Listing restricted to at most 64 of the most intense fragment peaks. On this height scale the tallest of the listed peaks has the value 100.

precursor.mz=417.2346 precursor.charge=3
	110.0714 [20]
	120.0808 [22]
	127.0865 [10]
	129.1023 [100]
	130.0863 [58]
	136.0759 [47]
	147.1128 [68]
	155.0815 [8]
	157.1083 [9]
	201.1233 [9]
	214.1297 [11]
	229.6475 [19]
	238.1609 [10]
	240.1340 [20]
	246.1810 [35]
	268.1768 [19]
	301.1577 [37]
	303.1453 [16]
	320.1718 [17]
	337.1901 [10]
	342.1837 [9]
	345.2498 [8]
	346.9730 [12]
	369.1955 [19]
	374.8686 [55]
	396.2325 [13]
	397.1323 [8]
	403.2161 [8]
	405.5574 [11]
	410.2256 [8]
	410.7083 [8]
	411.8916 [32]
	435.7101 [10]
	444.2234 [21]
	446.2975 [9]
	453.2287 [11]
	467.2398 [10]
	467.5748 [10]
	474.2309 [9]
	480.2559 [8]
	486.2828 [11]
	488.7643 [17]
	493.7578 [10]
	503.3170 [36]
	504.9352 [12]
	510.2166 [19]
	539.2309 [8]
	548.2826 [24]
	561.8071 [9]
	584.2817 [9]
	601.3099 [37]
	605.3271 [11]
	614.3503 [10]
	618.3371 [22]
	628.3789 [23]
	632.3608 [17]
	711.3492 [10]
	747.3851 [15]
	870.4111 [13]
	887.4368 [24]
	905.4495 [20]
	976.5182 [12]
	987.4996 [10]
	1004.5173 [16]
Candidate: KRFADEGTVVK, probability 0.99
Modifications: none; Formula: C55H92N16O17; Calculated monoisotopic mass: 1248.6826 Da; Intensity explained: 49%; Cleavages seen: 6 of 10; Protein's organism: Homo sapiens; Measured neutral mass: 1248.682 Da; Order not shown by the fragments: K1-D5
Matched peaks:
- y1, 147.1128
- y2, 246.1810
- y3, 345.2498
- y4, 446.2975
- y6, 632.3608
- b5, 618.3371
- b6, 747.3851
- b8, 905.4495
- b8²⁺, 453.2287
- b9, 1004.5173
- y1-H2O, 129.1023
- y1-NH3, 130.0863
- y6-H2O, 614.3503
- b2-NH3, 268.1768
- b4-NH3, 486.2828
- b5-NH3, 601.3099
- b5-NH3²⁺, 301.1577
- b8-H2O, 887.4368
- b8-H2O²⁺, 444.2234
- b9-NH3, 987.4996
- b9-H2O²⁺, 493.7578
- a9, 976.5182
- int(TV), 201.1233
- immonium F, 120.0808

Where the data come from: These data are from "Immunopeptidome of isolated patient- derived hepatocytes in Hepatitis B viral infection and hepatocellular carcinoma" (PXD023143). Sample source (organism): Homo sapiens. Sample conditions: extract: HLA-I bound peptides (immunoprecipitation). There was no protease digestion in this experiment. Spectra were acquired by HCD fragmentation; the instrument was Orbitrap Fusion Lumos.